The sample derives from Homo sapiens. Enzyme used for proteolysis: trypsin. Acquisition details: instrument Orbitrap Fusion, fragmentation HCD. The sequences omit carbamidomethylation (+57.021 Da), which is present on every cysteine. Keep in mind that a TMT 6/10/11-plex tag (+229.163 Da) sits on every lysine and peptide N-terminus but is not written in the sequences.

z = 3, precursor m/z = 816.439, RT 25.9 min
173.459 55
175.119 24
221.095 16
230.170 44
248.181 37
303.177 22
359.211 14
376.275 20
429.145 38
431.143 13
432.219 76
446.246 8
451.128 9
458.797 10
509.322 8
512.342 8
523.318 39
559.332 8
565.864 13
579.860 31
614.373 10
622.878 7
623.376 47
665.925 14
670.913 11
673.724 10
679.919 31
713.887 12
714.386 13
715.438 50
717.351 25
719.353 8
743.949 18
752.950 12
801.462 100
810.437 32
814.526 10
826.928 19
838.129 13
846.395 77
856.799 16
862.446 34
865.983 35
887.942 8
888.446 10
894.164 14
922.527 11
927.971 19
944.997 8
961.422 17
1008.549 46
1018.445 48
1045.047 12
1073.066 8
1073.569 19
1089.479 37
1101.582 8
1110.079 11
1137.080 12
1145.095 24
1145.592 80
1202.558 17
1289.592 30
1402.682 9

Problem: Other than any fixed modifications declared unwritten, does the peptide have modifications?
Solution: Yes. Present: deamidation on N11.

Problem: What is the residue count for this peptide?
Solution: 19 residues.

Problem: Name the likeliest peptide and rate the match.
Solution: ESLKELSLAGN[+0.9840]ELGDEGAR
How sure: high

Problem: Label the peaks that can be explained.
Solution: 801.462 b11(2+), 846.395 y8, 432.219 y4, 715.438 b9(2+), 1018.445 y10, 623.376 b7(2+), 1008.549 b15(2+), 230.170 whole tag, 523.318 b5(2+), 1089.479 y11, 865.983 b12(2+), 810.437 prec-H2O(3+), 579.860 b6(2+), 679.919 b8(2+), 1289.592 y13, 717.351 y7, 175.119 y1, 303.177 y3, 1073.569 b16(2+)+i, 743.949 b10(2+), 1202.558 y12, 961.422 y9, 359.211 b1, 1045.047 y18(2+), 670.913 b8-H2O(2+), 922.527 b13(2+), 614.373 b7-H2O(2+), 458.797 b4(2+), 1402.682 y14, 1073.066 b16(2+), 1101.582 b17(2+), 559.332 b3, 944.997 y16(2+), 446.246 b2